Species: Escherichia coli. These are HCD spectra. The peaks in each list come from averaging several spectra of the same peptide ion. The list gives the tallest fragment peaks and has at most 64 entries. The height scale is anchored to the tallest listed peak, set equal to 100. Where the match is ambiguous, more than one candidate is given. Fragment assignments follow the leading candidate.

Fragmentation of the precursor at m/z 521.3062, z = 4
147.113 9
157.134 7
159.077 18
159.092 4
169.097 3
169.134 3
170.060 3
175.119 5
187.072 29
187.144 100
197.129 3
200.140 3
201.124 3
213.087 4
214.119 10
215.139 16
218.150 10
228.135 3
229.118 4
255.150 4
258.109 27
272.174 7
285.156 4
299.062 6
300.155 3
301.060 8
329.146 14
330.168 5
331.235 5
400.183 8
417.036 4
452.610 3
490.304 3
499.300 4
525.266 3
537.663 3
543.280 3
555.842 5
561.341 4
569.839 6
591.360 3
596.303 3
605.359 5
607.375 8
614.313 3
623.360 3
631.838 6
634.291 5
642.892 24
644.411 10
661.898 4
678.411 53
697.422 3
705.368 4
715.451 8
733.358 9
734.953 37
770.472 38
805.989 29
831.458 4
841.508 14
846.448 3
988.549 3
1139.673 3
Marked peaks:
- 147.11: y1
- 159.08: internal DA-CO
- 187.07: internal DA
- 187.14: a2
- 197.13: b2-H2O
- 200.14: y2-H2O
- 201.12: y2-NH3
- 214.12: internal AAA
- 215.14: b2
- 218.15: y2
- 228.14: internal NI
- 229.12: internal LD
- 258.11: internal DAA
- 285.16: internal AAAA
- 300.16: internal LDA
- 329.15: internal DAAA
- 330.17: b3
- 331.24: y3
- 452.61: y13³⁺
- 490.30: y14³⁺
- 525.27: b6-H2O
- 537.66: y16³⁺
- 543.28: b6
- 561.34: y17³⁺
- 596.30: b7-H2O
- 607.38: y11²⁺
- 614.31: b7
- 623.36: y19³⁺
- 642.89: y12²⁺
- 678.41: y13²⁺
- 734.95: y14²⁺
- 770.47: y15²⁺
- 805.99: y16²⁺
- 841.51: y17²⁺
Peptide: TLDAAAALAAANKRVSNILAK - 0.99
Modified residues: none | Chemical formula: C90H160N28O28 | Calculated monoisotopic mass: 2081.1957 Da | Explained intensity: 77% | Cleavages seen: 12 of 20 | Organism: Escherichia coli